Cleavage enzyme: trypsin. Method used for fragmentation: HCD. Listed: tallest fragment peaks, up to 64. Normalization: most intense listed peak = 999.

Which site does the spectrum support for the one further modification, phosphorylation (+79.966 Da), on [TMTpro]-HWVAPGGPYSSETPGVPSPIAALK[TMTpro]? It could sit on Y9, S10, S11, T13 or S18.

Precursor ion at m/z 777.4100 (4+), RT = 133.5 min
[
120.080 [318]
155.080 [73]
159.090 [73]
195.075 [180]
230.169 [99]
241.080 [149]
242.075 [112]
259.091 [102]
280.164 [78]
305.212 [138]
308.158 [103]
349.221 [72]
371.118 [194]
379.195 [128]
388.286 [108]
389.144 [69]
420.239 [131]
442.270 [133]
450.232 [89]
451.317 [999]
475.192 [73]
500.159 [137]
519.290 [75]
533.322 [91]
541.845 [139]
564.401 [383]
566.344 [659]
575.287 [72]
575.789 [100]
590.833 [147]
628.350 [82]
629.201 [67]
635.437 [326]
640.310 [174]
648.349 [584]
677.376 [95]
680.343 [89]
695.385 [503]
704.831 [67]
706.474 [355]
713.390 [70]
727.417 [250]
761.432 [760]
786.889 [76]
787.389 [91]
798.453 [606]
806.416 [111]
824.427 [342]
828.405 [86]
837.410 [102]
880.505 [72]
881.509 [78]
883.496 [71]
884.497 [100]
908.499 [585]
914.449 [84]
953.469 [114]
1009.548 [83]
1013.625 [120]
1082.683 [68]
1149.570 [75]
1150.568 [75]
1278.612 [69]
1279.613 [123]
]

Site: S18. Peptide: [TMTpro]-HWVAPGGPYSSETPGVPS[Phospho]PIAALK[TMTpro]. Placement on S18 fits y8^2+ at 590.833, b13^2+ at 837.410 and b15^2+ at 914.449; placement on T13 does not. y8^2+ at 590.833, b13^2+ at 837.410 and b15^2+ at 914.449 can be explained by S18 but not by S11. On the basis of y8^2+ at 590.833, b13^2+ at 837.410 and b15^2+ at 914.449, the site that fits is S18, not S10.

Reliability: very high, 99%
Peak identities: immonium W at 159.09, cleaved tag at 305.21, b1 at 442.27, y1 at 451.32, internal PS[Phospho]PI at 475.19, y8-H3PO4^2+ at 541.85, y2 at 564.40, y8^2+ at 590.83, b2 at 628.35, y3 at 635.44, y4 at 706.47, b3 at 727.42, b12^2+ at 786.89, b12^2+ isotope at 787.39, b4 at 798.45, b13-H2O^2+ at 828.41, b13^2+ at 837.41, b15^2+ at 914.45, b7 at 1009.55, y8-H3PO4 at 1082.68